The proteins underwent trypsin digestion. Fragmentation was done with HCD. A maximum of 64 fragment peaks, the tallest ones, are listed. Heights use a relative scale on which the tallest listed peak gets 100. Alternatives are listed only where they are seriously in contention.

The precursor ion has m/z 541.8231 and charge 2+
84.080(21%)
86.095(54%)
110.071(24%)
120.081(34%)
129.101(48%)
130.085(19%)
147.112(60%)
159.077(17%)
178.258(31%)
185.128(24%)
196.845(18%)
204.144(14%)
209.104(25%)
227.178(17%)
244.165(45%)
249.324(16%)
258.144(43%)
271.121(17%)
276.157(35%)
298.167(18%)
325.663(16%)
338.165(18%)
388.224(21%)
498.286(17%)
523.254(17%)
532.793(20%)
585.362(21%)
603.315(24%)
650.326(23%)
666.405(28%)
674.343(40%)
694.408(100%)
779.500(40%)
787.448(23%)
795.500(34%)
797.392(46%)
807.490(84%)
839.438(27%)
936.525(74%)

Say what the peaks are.
84.080  imm. K-NH3
86.095  imm. L/I
129.101  y1-H2O
130.085  y1-NH3
147.112  y1
258.144  y2-H2O
271.121  b2-NH3
276.157  y2
498.286  b4
585.362  y5
694.408  b6
779.500  a7
795.500  y7
807.490  b7
936.525  b8

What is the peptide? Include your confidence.
MRPLPVLEK
Chance of being right: 99%

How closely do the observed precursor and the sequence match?
Expected m/z 541.8232; deviation -0.1 ppm.

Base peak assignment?
What appears at m/z 694.408 is b6, namely the first 6 residues (MRPLPV), charge 1+.

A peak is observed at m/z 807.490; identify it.
At m/z 807.490 the ion is b7, which denotes the first 7 residues (MRPLPVL), charge 1+.